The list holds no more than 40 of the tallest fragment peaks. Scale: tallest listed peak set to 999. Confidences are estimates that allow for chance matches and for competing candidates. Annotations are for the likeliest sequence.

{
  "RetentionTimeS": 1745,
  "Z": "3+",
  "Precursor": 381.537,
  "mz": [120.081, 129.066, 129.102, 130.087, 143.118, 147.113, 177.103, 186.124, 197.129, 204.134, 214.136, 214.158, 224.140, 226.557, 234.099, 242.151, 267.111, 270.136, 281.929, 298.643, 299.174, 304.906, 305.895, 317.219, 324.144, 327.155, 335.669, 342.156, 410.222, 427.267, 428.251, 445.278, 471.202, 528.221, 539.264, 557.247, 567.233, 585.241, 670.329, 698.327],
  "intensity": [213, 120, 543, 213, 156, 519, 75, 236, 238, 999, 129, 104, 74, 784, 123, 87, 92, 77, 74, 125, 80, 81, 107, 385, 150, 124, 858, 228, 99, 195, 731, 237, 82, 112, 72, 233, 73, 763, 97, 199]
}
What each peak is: {"y1+": 147.11, "y2+": 204.13, "y3+": 317.22, "y4+": 445.28, "b3+": 342.16, "b4+": 471.20, "b5+": 528.22, "b6+": 585.24, "b7+": 698.33, "y1-H2O+": 129.10, "y1-NH3+": 130.09, "y2-H2O+": 186.12, "y4-H2O+": 427.27, "y4-NH3+": 428.25, "b3-H2O+": 324.14, "b6-H2O+": 567.23, "a2+": 177.10, "a6+": 557.25, "a7+": 670.33, "int. IQ": 242.15, "int. HE": 267.11, "int. GIQ": 299.17, "immonium F": 120.08}
Sequences that fit:
1) GFHEGGIQIGK, probability 99%
PTMs: none | Chemical formula: C51H79N15O15 | Share of listed intensity explained: 66% | Measured neutral mass: 1141.589 Da | Order not fixed by the main ion series: G1-H3

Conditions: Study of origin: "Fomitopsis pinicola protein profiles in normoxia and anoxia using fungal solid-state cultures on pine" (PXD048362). The sample is from Fomitopsis pinicola. Proteins were cut into peptides with trypsin. Measured on Orbitrap Exploris 480.